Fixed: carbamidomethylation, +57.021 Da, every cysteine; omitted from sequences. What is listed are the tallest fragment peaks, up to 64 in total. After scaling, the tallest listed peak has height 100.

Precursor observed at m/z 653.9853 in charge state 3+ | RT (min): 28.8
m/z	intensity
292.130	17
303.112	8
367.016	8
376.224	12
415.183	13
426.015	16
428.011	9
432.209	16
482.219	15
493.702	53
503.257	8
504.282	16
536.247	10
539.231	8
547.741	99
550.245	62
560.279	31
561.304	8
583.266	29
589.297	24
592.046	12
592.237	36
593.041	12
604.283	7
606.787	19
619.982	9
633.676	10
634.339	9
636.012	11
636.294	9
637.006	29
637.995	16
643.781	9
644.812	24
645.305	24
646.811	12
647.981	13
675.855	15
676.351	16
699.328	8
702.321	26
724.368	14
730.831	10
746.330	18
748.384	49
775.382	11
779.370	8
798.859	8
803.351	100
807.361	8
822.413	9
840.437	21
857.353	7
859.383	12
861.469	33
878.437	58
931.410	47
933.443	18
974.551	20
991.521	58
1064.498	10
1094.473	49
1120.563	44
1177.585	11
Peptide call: [Gln->pyro-Glu]-QIDHDQHELLNASELSK, firm, 99%
PTMs: cyclisation to pyroglutamate on the N-terminus | Share of listed intensity explained: 25% | Residues the ladder does not order: Q1-D5, Q6-H7, S13-E14, L15-K17
Peak labels: b8^2+ = 493.702, b9^2+ = 550.245, b5 = 592.237, b10^2+ = 606.787, y6 = 634.339, prec-H2O^3+ = 647.981, y12-H2O^2+ = 675.855, y12-NH3^2+ = 676.351, b12^2+ = 699.328, y7 = 748.384, b14^2+ = 807.361, b7 = 857.353, y8 = 861.469, y9 = 974.551

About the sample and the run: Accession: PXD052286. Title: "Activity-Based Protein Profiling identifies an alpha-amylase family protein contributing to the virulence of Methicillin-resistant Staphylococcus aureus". Sampled organism(s): Staphylococcus aureus. Recorded for this sample: strain: USA300 JE2; material: cells; medium: tryptic soy agar with 100 mM MgCl2; time: 24 h growth; extract: streptavidin enrichment of probe-labelled proteins. Proteins were cut into peptides with trypsin. Spectra were acquired by CID fragmentation; the instrument was LTQ Orbitrap.